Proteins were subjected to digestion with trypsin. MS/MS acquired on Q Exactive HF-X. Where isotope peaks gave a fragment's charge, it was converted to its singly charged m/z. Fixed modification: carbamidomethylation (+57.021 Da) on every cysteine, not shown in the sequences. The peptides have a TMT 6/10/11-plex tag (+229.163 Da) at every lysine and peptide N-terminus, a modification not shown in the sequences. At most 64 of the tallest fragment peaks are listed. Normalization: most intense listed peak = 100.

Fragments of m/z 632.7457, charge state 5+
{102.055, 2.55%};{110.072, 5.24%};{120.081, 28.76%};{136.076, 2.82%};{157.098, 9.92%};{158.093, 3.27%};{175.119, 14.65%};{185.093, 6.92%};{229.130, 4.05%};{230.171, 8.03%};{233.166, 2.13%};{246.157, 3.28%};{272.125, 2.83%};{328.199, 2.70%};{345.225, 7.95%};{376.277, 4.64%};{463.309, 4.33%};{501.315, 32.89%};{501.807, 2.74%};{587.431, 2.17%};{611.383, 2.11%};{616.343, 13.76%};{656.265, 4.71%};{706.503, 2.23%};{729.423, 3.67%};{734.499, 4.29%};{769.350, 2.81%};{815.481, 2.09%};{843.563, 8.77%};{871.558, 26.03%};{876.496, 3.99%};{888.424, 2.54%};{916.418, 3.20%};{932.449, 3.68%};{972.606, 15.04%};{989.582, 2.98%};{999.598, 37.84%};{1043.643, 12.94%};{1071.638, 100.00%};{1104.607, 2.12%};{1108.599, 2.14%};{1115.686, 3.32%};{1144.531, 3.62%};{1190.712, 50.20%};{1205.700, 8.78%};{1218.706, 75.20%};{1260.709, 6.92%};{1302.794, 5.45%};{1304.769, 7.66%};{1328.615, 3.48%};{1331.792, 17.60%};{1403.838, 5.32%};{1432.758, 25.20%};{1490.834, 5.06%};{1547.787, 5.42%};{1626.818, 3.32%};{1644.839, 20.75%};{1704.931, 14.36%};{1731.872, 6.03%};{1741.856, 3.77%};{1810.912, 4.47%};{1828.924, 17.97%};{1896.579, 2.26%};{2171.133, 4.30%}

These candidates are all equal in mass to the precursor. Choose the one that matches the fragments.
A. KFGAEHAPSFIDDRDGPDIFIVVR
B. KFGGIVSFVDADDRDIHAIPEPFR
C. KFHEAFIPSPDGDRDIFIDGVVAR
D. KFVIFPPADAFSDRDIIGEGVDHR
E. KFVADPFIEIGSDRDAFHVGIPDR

Choose C, KFHEAFIPSPDGDRDIFIDGVVAR. Matched fragment ions of the b and y series: 3 for A, 3 for B, 22 for C, 4 for D and 3 for E.

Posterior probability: 99%
Interpreted peaks:
1071.638  b5
1218.706  b6
1190.712  a6
501.315  y5
120.081  F immonium
871.558  b3
1432.758  y13
1644.839  y15
1828.924  y17
1331.792  b7
175.119  y1
616.343  y6
1043.643  a5
157.098  internal GV
843.563  a3
230.171  cleaved tag
345.225  y3
185.093  internal PS
1260.709  y11
1731.872  y16
1547.787  y14
110.072  H immonium
656.265  internal PDGDRD
1810.912  y17-H2O
2171.133  b15
734.499  b2
229.130  y2-NH3
876.496  y8
729.423  y7
1626.818  y15-H2O
246.157  y2
158.093  y1-NH3
989.582  y9
272.125  internal DGV
328.199  y3-NH3
102.055  E immonium
706.503  a2
587.431  b1
1104.607  y10